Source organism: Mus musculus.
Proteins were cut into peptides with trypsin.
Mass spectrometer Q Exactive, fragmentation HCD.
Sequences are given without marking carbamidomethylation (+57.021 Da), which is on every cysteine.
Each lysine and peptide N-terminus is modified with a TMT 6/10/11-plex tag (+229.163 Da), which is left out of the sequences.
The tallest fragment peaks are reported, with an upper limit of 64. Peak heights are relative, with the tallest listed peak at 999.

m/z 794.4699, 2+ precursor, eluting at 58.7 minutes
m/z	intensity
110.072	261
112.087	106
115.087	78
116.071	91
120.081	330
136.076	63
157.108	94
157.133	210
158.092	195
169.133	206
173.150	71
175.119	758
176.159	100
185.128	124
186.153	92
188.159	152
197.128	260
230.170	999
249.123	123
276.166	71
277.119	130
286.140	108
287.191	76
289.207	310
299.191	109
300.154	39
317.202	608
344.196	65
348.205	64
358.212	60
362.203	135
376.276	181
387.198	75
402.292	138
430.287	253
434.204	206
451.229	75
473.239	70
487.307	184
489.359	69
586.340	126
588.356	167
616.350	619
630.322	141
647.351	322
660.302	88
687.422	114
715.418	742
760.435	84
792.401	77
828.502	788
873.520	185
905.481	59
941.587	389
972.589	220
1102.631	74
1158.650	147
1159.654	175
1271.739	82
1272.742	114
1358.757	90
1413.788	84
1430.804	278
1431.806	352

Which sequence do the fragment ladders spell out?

The precursor ion (m/z 794.4699, charge 2+) has a neutral mass of 1586.925 Da.

Reading from the C-terminal end, the y series starts at water plus a proton (19.018):
y1 175.119: +156.101 = R
y3 451.229: +276.110 = a gap consistent with E + F
y5 647.351: +196.122 = a gap consistent with P + V
y6 760.435: +113.084 = L/I
y7 873.520: +113.085 = L/I
y8 972.589: +99.069 = V
y? 1158.650: +186.061 = a gap consistent with W, or A + D, or E + G
y? 1271.739: +113.089 = L/I
MH+ exceeds the last y ion by 316.19, corresponding to S with the terminal +229.16

b ions: N-terminus first, starting mass one proton (1.007):
b1 317.202: +316.195 = S with the terminal +229.16
b2 430.287: +113.085 = L/I
b3 487.307: +57.020 = G
b4 616.350: +129.043 = E
b5 715.418: +99.068 = V
b6 828.502: +113.084 = L/I
b7 941.587: +113.085 = L/I

From these steps alone: SLGEVLL(196.122 Da)(276.110 Da)R. L stands for leucine or isoleucine, which have the same mass.

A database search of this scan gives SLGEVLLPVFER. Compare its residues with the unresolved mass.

196.122 = PV (calculated 196.121)
276.110 = FE (calculated 276.111)
Its calculated mass is 1586.923 Da, and the precursor gives 1586.925.

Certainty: 0.99
Assigned peaks:
175.119 y1
451.229 y3
647.351 y5
760.435 y6
873.520 y7
972.589 y8
1158.650 y10
1271.739 y11
317.202 b1
430.287 b2
487.307 b3
616.350 b4
715.418 b5
828.502 b6
941.587 b7
157.108 y1-H2O
158.092 y1-NH3
434.204 y3-NH3
630.322 y5-NH3
289.207 a1
402.292 a2
588.356 a4
687.422 a5
169.133 internal PV-CO
197.128 internal PV
249.123 internal FE-CO
277.119 internal FE
286.140 internal GEV
300.154 internal LGE
344.196 internal PVF
473.239 internal PVFE
112.087 imm. R-NH3
120.081 imm. F
230.170 whole tag
1159.654 y10 isotope
1272.742 y11 isotope